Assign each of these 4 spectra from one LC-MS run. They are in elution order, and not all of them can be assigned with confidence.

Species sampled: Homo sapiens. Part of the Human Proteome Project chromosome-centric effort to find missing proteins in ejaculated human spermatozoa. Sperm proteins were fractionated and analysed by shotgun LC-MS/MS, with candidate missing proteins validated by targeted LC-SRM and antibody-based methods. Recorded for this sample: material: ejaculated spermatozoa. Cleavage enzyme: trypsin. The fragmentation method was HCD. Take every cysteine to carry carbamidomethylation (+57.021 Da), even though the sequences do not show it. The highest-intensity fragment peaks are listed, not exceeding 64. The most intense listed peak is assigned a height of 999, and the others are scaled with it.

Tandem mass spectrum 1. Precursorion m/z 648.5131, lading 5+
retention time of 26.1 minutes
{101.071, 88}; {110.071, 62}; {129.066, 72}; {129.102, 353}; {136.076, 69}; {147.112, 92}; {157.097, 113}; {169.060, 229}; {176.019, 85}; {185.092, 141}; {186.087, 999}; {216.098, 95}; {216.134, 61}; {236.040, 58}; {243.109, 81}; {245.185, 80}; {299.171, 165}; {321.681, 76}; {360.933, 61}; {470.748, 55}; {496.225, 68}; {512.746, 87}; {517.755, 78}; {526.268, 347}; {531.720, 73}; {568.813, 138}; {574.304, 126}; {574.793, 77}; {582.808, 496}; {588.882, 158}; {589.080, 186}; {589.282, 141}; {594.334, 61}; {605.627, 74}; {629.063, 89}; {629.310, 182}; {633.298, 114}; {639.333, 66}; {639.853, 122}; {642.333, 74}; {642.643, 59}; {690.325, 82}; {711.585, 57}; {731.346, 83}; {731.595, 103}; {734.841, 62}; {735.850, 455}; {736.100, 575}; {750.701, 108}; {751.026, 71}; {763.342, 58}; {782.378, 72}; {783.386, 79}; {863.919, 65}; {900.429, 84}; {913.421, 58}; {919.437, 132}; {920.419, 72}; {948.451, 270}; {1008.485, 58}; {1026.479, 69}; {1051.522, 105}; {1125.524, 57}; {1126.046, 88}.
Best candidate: GQLPSGSSQFPHGQKGQ[+0.9840]HYFGQKDQQHTK
ID confidence: 30%
Other candidates: GQLPSGSSQFPHGQ[+0.9840]KGQHYFGQKDQQHTK (prob. 25%); GQLPSGSSQFPHGQKGQHYFGQKDQQ[+0.9840]HTK (prob. 10%); GQLPSGSSQFPHGQKGQHYFGQ[+0.9840]KDQQHTK (prob. 10%)
Measured neutral mass: 3237.529 Da
Explained peaks, assuming the first: Imm-Q 101.071, Imm-H 110.071, y1-H2O 129.102, Imm-Y 136.076, y1 147.112, b2-NH3 169.060, b2 186.087, b3 299.171, y9-H2O++ 526.268, y26^5 588.882, y26^5 isotope 589.080, y26^5 2nd isotope 589.282, y11++ 690.325, y19+++ 750.701, y23+++ 900.429, y24+++ 919.437, y25+++ 948.451, y17++ 1008.485, y9-H2O 1051.522, y19++ 1125.524

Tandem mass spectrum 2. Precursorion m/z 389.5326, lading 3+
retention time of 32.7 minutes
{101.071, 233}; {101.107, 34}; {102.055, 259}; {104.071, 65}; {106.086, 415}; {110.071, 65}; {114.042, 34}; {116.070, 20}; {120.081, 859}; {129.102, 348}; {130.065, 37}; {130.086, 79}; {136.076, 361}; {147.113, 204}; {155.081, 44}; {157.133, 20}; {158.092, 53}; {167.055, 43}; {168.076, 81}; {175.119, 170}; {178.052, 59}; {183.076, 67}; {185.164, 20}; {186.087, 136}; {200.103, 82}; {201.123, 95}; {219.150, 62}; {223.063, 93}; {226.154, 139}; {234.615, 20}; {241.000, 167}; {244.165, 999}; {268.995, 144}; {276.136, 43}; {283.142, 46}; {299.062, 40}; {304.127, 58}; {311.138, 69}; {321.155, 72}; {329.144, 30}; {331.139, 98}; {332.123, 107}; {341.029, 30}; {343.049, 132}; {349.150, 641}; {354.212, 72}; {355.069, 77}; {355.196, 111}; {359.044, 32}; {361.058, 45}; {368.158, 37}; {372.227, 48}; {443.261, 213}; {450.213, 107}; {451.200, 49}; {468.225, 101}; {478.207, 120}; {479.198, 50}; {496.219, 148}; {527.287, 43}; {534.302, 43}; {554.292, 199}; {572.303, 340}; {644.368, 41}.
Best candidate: QGYFVEAQPK
ID confidence: 99%
PTMs: none | Calculated monoisotopic mass: 1165.5768 Da | Bond coverage: 8 of 9 | Measured neutral mass: 1165.576 Da | Residues whose order the peaks leave open: Q1-G2
Explained peaks: a1 101.071, Imm-K 101.107, Imm-E 102.055, Imm-F 120.081, y1-H2O 129.102, y1-NH3 130.086, Imm-Y 136.076, y1 147.113, a2 158.092, b2-H2O 168.076, b2 186.087, int AQ 200.103, y2-H2O 226.154, y2 244.165, int YF-CO 283.142, int YF 311.138, a3 321.155, int EAQ 329.144, b3-H2O 331.139, b3-NH3 332.123, b3 349.150, y3-H2O 354.212, y3-NH3 355.196, int GYF 368.158, y3 372.227, y4 443.261, a4 468.225, b4-H2O 478.207, b4 496.219, y5-H2O 554.292, y5 572.303

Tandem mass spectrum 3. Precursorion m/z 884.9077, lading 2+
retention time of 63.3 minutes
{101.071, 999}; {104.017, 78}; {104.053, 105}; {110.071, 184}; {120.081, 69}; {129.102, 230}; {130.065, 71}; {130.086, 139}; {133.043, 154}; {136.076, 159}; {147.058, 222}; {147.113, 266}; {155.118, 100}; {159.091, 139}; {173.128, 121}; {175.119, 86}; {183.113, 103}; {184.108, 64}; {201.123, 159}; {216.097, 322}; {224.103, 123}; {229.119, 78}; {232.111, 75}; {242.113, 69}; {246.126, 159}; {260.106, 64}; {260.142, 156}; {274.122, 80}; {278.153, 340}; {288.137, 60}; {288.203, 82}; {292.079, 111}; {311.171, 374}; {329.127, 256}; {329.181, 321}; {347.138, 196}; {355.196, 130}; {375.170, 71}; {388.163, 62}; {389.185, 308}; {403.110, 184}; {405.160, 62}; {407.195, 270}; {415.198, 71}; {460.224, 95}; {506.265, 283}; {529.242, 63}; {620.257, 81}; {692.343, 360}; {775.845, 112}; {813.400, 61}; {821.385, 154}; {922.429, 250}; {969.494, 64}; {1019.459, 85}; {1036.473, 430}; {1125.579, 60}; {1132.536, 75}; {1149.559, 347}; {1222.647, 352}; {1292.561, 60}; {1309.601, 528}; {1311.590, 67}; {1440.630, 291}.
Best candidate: LSQMCLNTEWVEMK
ID confidence: 99%
PTMs: only the fixed ones | Calculated monoisotopic mass: 1767.7994 Da | Bond coverage: 12 of 13 | Measured neutral mass: 1767.801 Da | Residues whose order the peaks leave open: L1-S2
Explained peaks: Imm-Q 101.071, Imm-M 104.053, y1-H2O 129.102, y1-NH3 130.086, Imm-C(cam) 133.043, y1 147.113, Imm-W 159.091, a2 173.128, b2-H2O 183.113, b2 201.123, int SQ 216.097, int VE 229.119, int QM-CO 232.111, int CL-CO 246.126, int QM 260.106, y2-H2O 260.142, int CL 274.122, y2 278.153, int MC 292.079, b3-H2O 311.171, int SQM-H2O 329.127, b3 329.181, int SQM 347.138, int CLN 388.163, y3-H2O 389.185, int MCL 405.160, y3 407.195, int EWV 415.198, b4 460.224, y4 506.265, b5 620.257, y5 692.343, y12-H2O++ 775.845, y6 821.385, y7 922.429, y8-NH3 1019.459, y8 1036.473, y9-NH3 1132.536, y9 1149.559, y10-NH3 1292.561, y10 1309.601, y11 1440.630

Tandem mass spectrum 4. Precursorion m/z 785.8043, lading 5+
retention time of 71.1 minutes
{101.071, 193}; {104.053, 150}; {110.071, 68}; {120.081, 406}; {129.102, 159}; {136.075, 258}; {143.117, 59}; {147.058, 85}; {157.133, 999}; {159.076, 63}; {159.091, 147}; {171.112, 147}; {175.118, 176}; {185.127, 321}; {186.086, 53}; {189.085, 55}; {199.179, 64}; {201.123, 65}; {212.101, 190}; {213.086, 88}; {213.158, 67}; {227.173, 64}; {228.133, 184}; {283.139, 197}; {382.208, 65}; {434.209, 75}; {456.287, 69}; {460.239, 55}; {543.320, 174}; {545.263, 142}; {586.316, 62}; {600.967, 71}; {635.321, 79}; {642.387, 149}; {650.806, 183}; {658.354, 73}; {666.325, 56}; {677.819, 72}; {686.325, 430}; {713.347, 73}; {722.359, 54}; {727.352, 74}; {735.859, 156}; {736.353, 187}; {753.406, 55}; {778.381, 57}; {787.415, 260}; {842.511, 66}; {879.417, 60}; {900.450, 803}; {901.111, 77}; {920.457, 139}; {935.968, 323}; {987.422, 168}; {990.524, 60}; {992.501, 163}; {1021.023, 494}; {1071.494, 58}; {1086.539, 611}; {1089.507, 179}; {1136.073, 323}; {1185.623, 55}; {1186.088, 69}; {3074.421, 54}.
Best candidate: ALPDFKGIQTSDPNAVVMGLAPEHFHYQILNQAFR
ID confidence: 90%
PTMs: none | Calculated monoisotopic mass: 3923.9781 Da | Bond coverage: 11 of 34 | Measured neutral mass: 3923.985 Da | Residues whose order the peaks leave open: A1-L2, P3-A15, P22-E23, H24-L30, N31-F34
Explained peaks: Imm-Q 101.071, Imm-M 104.053, Imm-H 110.071, Imm-F 120.081, Imm-Y 136.075, int GI-CO 143.117, a2 157.133, int GI 171.112, y1 175.118, b2 185.127, int NA 186.086, int TS 189.085, int IL-CO 199.179, int PN 212.101, int PD 213.086, int IL 227.173, int LN 228.133, int PNA 283.139, int PNAV 382.208, y5 635.321, int PDFKGI 658.354, b15++ 778.381, y12++ 787.415, y14++ 900.450, y15++ 935.968, y16++ 992.501, y17++ 1021.023, y18++ 1086.539, y19++ 1136.073, y20++ 1185.623